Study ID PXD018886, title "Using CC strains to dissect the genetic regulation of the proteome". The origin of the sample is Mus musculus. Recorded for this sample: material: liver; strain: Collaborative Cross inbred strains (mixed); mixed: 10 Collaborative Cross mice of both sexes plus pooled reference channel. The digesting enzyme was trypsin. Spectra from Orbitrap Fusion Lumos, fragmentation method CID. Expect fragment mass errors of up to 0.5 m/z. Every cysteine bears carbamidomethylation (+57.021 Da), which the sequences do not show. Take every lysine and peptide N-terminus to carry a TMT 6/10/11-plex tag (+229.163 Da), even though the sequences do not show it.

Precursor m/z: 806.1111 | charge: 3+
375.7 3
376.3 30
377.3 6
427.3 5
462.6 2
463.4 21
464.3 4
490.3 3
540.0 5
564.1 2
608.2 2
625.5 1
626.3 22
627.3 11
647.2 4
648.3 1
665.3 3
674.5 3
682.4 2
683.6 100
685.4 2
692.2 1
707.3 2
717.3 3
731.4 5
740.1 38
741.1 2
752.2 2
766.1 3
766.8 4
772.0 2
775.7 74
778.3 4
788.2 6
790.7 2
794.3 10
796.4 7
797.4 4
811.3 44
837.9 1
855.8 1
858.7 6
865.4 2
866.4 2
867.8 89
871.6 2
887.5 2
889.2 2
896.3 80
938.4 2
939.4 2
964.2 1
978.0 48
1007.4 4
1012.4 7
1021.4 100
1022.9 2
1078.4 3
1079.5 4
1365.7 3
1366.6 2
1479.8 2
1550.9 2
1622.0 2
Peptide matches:
- FLFDLNVDDGLAALGYSK 0.99
Monoisotopic mass: 2415.3092 Da | Matched intensity: 79% | Bond coverage: 10 of 17 | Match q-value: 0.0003 | Taxon: Mus musculus | Neutral mass: 2415.311 Da
Matched peaks: 376.3 (y1) | 463.4 (y2) | 464.3 (y2 iso1) | 490.3 (b2) | 626.3 (y3) | 627.3 (y3 iso1) | 674.5 (b10-H2O 2+) | 683.6 (b10 2+ or y4) | 740.1 (b11 2+) | 775.7 (b12 2+) | 796.4 (y5) | 797.4 (y5 iso1) | 811.3 (b13 2+) | 858.7 (b14-H2O 2+) | 865.4 (b5) | 866.4 (b5 iso1) | 867.8 (b14 2+) | 896.3 (b15 2+) | 1021.4 (b17 2+) | 1365.7 (b10) | 1366.6 (b10 iso1)